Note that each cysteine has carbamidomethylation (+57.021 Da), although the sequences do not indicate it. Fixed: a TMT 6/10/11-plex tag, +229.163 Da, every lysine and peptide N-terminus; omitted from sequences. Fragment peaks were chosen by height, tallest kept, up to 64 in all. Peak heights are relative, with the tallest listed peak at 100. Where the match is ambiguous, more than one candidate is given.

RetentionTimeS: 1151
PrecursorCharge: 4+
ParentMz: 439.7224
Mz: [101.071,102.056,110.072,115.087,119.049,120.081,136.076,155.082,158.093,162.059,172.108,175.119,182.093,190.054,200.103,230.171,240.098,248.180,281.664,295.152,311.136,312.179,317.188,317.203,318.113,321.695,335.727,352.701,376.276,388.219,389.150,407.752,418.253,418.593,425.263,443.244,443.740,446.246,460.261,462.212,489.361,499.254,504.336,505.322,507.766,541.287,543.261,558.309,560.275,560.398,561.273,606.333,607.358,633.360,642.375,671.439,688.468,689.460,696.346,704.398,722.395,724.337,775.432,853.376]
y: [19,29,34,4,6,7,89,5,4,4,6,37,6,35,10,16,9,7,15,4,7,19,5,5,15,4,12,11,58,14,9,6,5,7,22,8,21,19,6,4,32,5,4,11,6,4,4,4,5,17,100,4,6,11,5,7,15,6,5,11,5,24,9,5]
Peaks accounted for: 175.12 y1 +R; 312.18 y2 +H; 425.26 y3 +I; 281.66 y4++ +H; 633.36 y5 +A; 704.40 y6 +A; 352.70 y6++; 775.43 y7 +A; 388.22 y7++; 317.20 b1 +S; 446.25 b2 +E; 561.27 b3 +D; 724.34 b4 +Y; 853.38 b5 +E; 158.09 y1-NH3; 295.15 y2-NH3; 443.74 y8-NH3++; 507.77 y9-H2O++; 543.26 b3-H2O; 418.25 a2; 696.35 a4; 172.11 internal-QA-CO; 200.10 internal-QA; 101.07 Imm-Q; 102.06 Imm-E; 110.07 Imm-H; 136.08 Imm-Y; 230.17 cleaved tag
Best match: SEDYEQAAAHIHR
P(correct): 0.99
Chemical formula: C72[13C]4H115N22[15N]O25; Calculated mass: 1754.8539 Da; Error: +3.7 ppm; Intensity explained: 61%; From protein: Conserved oligomeric Golgi complex subunit 4 (Cog4, A6IZ72); Position in protein: 148-160; Taxon: Rattus norvegicus; Order not shown by the fragments: none

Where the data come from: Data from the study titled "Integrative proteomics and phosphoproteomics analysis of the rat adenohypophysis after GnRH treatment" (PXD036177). In terms of species, the sample is from Rattus norvegicus. Sample details: material: adenohypophysis; multiplexed conditions: negative control and GnRH (gonadorelin) treated. Digestion: trypsin. How were the spectra acquired? On Q Exactive HF, using HCD.